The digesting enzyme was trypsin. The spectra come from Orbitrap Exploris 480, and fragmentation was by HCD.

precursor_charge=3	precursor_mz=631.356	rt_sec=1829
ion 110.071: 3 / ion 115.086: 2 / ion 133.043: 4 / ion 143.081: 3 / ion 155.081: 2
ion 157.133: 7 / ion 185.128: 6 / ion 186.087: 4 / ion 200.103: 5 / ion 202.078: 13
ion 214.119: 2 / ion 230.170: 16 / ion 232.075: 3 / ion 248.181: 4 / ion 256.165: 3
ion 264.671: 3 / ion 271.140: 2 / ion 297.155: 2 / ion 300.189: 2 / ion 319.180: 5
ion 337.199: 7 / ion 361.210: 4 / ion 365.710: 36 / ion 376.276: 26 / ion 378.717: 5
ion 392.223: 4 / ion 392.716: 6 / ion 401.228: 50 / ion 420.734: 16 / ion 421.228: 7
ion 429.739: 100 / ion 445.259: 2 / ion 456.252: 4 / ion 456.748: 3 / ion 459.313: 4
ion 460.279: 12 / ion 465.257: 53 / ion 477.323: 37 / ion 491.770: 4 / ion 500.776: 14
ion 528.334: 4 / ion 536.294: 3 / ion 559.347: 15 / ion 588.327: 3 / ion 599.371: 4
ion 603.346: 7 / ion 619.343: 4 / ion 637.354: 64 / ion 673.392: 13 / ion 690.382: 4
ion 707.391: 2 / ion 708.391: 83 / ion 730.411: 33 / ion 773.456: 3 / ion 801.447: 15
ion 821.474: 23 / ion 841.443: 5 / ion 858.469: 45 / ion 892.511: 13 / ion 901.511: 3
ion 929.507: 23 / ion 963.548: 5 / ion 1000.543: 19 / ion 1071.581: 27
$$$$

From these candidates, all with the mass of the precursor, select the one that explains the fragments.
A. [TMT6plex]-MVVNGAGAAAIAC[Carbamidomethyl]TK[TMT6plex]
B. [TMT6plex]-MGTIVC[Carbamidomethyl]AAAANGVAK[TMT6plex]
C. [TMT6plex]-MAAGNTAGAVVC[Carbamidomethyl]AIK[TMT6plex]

Choice A ([TMT6plex]-MVVNGAGAAAIAC[Carbamidomethyl]TK[TMT6plex]). How many b and y ions match? 18 for A, 2 for B and 2 for C.

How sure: 99%
Fragment annotation:
- 115.09: internal AA-CO
- 133.04: imm C(cam)
- 143.08: internal AA
- 157.13: internal AI-CO
- 185.13: internal AI
- 186.09: internal GAG
- 200.10: internal AGA
- 214.12: internal VN
- 230.17: tag ion
- 232.08: internal AC[Carbamidomethyl]
- 256.17: internal AAI
- 271.14: internal VNG
- 319.18: y3++
- 361.21: b1
- 376.28: y1
- 459.31: y2-H2O
- 460.28: b2
- 477.32: y2
- 559.35: b3
- 619.34: y3-H2O
- 637.35: y3
- 673.39: b4
- 690.38: y4-H2O
- 708.39: y4
- 730.41: b5
- 773.46: a6
- 801.45: b6
- 821.47: y5
- 841.44: b7-NH3
- 858.47: b7
- 892.51: y6
- 901.51: a8
- 929.51: b8
- 963.55: y7
- 1000.54: b9
- 1071.58: b10